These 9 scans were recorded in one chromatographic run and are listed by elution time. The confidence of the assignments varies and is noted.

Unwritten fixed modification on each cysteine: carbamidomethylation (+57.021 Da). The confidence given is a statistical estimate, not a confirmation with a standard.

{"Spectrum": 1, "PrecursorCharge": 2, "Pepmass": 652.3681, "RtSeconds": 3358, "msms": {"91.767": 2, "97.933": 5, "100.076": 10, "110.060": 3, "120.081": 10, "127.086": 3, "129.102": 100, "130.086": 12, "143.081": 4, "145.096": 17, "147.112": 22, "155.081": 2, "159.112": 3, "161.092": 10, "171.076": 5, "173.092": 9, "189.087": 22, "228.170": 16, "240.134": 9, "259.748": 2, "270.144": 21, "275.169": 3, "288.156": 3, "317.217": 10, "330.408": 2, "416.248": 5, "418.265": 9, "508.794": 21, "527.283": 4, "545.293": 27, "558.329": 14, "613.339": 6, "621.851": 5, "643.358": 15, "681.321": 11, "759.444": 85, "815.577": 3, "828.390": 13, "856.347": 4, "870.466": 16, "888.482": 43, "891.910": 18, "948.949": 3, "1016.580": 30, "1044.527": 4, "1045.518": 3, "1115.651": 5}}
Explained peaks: no assignments
Proposed sequence: unidentified

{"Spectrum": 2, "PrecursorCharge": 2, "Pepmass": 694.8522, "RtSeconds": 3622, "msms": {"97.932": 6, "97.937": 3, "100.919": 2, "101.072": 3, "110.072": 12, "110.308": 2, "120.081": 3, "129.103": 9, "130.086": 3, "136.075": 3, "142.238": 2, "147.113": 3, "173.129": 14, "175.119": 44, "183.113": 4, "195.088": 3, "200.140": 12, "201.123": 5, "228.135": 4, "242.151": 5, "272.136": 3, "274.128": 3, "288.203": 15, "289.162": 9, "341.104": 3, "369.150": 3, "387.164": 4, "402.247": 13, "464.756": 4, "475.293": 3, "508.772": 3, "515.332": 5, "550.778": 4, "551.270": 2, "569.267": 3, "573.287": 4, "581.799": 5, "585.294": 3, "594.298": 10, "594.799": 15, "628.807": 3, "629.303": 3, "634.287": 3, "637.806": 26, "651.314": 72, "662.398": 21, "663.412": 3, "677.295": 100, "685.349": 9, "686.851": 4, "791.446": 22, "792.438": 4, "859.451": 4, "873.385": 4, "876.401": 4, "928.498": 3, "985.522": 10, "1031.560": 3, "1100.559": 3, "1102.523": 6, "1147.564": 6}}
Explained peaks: no assignments
Proposed sequence: unknown

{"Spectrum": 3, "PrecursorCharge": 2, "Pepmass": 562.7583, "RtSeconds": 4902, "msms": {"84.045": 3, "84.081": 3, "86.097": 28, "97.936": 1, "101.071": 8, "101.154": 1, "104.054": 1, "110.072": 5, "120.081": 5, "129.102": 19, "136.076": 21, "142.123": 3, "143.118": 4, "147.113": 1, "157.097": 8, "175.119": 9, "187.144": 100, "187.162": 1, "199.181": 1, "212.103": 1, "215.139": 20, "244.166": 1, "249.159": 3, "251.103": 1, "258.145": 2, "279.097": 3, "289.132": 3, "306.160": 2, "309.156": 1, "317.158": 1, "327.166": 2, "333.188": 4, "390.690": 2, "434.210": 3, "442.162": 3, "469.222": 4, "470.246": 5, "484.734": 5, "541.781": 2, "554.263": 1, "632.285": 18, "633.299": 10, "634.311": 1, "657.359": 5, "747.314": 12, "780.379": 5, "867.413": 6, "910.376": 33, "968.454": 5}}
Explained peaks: no assignments
Proposed sequence: none found

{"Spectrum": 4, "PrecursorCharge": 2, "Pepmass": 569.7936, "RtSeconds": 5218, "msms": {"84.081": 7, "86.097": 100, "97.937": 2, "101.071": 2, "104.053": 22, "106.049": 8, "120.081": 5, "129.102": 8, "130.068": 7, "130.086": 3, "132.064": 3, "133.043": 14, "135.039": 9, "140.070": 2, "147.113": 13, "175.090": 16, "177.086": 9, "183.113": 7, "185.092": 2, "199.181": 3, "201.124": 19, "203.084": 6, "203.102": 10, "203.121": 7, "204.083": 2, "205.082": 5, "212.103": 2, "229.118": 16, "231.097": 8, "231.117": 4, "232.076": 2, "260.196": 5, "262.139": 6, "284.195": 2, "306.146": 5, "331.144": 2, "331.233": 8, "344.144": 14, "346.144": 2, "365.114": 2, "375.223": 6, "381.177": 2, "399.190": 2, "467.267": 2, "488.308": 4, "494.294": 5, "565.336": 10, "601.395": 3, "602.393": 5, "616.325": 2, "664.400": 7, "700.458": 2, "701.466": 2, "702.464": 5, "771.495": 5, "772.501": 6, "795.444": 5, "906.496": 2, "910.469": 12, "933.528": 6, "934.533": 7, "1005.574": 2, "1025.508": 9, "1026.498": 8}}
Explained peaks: no assignments
Proposed sequence: unassigned

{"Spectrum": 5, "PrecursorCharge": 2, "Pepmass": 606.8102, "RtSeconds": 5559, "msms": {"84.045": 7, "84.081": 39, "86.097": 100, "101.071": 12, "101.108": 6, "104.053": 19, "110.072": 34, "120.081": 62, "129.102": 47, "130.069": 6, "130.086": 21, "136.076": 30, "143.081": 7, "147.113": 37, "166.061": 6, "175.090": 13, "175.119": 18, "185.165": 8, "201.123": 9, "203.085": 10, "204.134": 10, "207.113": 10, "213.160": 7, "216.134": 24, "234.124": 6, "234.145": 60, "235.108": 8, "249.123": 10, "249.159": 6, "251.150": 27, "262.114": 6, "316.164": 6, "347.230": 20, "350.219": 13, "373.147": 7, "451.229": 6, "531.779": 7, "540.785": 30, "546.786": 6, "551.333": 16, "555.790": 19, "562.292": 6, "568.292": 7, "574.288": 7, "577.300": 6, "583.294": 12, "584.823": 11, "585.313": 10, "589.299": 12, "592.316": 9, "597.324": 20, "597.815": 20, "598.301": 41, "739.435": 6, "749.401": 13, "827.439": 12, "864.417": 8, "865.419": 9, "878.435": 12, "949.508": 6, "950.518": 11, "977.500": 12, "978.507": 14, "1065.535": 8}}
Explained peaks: no assignments
Proposed sequence: no confident match

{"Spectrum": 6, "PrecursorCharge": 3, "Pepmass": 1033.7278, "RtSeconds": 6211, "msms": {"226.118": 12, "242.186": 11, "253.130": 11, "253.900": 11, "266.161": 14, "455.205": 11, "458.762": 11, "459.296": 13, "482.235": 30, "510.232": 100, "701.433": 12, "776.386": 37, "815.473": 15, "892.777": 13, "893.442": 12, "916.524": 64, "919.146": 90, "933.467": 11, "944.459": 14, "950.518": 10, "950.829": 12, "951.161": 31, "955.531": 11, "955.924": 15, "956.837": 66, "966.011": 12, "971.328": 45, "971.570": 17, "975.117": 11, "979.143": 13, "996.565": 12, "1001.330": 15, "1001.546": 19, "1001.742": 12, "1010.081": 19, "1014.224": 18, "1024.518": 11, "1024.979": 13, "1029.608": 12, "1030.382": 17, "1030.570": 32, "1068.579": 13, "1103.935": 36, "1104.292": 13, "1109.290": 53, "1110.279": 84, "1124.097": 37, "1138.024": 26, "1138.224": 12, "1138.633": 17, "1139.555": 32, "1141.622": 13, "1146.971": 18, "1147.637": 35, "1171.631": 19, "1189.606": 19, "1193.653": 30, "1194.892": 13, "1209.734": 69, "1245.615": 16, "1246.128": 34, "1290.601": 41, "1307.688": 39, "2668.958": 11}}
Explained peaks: no assignments
Proposed sequence: not identified

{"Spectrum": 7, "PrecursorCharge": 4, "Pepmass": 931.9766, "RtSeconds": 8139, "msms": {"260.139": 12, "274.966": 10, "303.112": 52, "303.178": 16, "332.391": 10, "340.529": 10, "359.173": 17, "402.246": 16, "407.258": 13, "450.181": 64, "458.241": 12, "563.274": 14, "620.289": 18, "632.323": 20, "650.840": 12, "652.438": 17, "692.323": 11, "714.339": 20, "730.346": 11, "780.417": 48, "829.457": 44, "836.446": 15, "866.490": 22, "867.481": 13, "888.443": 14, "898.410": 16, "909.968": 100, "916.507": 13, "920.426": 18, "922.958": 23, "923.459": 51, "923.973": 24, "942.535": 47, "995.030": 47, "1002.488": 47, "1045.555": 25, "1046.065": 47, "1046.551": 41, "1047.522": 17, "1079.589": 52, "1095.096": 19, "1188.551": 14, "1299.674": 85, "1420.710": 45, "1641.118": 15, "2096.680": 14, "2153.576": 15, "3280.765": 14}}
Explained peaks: no assignments
Proposed sequence: not identified

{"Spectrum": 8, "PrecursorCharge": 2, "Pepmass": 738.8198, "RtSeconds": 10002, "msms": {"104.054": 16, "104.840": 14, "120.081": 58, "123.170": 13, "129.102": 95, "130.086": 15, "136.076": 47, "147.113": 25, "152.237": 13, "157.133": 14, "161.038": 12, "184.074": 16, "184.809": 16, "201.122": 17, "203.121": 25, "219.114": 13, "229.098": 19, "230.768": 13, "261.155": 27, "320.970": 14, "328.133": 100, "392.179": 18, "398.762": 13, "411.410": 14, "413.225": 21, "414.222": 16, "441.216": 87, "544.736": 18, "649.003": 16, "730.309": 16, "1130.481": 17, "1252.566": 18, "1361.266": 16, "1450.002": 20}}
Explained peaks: no assignments
Proposed sequence: no reliable match

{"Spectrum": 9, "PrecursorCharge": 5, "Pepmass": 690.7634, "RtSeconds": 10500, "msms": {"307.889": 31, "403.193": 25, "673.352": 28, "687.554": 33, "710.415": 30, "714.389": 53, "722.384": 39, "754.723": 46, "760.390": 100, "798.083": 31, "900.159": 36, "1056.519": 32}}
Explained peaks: no assignments
Proposed sequence: no reliable match

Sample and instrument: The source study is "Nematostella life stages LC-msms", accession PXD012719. Sample: Nematostella vectensis. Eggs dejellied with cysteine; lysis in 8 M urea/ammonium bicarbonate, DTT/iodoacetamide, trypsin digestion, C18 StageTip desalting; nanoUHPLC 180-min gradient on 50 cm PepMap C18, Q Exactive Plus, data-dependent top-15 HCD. The digesting enzyme was trypsin. Fragmentation technique: HCD.